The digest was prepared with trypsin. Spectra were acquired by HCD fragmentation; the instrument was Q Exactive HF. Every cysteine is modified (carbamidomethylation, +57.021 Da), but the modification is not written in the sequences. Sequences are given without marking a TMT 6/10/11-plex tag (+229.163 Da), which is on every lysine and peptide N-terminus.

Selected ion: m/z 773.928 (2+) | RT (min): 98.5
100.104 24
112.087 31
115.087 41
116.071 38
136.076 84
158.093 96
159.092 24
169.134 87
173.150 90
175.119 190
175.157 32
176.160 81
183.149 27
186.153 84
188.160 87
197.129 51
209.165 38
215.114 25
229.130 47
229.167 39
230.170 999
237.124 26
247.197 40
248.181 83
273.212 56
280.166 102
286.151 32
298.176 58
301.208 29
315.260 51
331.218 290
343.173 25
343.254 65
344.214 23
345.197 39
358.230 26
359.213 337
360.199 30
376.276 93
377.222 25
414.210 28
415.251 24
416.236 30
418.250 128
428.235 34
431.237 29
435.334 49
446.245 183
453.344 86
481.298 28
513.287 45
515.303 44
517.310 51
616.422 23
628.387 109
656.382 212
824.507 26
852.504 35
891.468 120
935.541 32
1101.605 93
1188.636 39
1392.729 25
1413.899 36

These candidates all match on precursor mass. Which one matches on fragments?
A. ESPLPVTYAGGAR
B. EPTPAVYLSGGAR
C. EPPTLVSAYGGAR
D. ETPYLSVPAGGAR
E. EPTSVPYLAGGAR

A, ESPLPVTYAGGAR. Count the b and y ions that match: 10 for A, 4 for B, 4 for C, 5 for D and 5 for E.

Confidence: very strong
Assignments:
ion	m/z
y(1) +R	175.119
y(4) +GGA	360.199
y(5) +A	431.237
y(9)	891.468
y(11) +PL	1101.605
y(12) +S	1188.636
b(1) +E	359.213
b(2) +S	446.245
b(4) +PL	656.382
b(6) +PV	852.504
y(1)-NH3	158.093
y(2)-NH3	229.130
y(3)-NH3	286.151
y(4)-NH3	343.173
y(5)-NH3	414.210
b(2)-H2O	428.235
b(7)-H2O	935.541
a(1)	331.218
a(2)	418.250
a(3)	515.303
a(4)	628.387
a(6)	824.507
int PV-CO	169.134
int PV	197.129
int SPL-H2O	280.166
int SPL	298.176
immonium R-NH3	112.087
immonium Y	136.076
intact tag	230.170